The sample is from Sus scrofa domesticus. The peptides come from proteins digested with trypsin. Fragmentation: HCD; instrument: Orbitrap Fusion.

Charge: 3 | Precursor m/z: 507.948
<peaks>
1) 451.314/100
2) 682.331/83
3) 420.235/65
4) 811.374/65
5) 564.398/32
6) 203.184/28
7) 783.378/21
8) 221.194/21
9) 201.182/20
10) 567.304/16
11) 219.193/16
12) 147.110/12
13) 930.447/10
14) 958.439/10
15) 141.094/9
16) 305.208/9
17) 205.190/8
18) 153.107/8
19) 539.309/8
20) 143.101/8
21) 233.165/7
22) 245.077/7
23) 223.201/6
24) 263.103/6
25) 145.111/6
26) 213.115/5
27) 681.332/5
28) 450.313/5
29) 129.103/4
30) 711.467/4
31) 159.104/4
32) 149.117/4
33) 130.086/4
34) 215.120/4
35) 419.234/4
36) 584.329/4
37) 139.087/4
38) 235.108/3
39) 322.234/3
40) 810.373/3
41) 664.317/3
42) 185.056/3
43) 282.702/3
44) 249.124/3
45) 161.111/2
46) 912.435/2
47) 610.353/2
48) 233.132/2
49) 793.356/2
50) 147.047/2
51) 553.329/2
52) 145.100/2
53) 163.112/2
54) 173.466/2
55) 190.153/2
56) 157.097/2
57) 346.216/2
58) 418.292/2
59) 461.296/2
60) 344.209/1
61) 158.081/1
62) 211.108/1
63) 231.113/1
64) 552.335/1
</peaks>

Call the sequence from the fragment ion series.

Since the precursor at m/z 507.948 has charge 3+, its neutral mass is 1520.822 Da.

y series read C-terminus first; origin at water plus a proton (19.018):
y1 451.314: +432.296 = K(+304.21)
y2 564.398: +113.084 = L/I
y3 711.467: +147.069 = F
Delta (MH+ - last y): 810.36 = residues not identified by this step

Reading from the N-terminal end, the b series starts at a proton (1.007):
b1 420.235: +419.228 = D with the terminal +304.21
b2 567.304: +147.069 = F
b3 682.331: +115.027 = D
b4 811.374: +129.043 = E
b5 958.439: +147.065 = F
Gap from the last b ion to MH+ - H2O: 545.38 = a gap consistent with K(+304.21) + L/I

(itraq8)-DFDEFLK(itraq8), calculated mass 1520.834 Da, is the peptide that was matched. The mass differences alone cannot distinguish L from I.

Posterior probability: 0.99
Annotated peaks: y1 at 451.314, b3 at 682.331, b1 at 420.235, b4 at 811.374, y2 at 564.398, a4 at 783.378, b2 at 567.304, a5 at 930.447, b5 at 958.439, intact tag at 305.208, a2 at 539.309, internal DE at 245.077, internal FD at 263.103, y3 at 711.467, internal FD-28 at 235.108, b3-18 at 664.317, y2^2 at 282.702, b4-18 at 793.356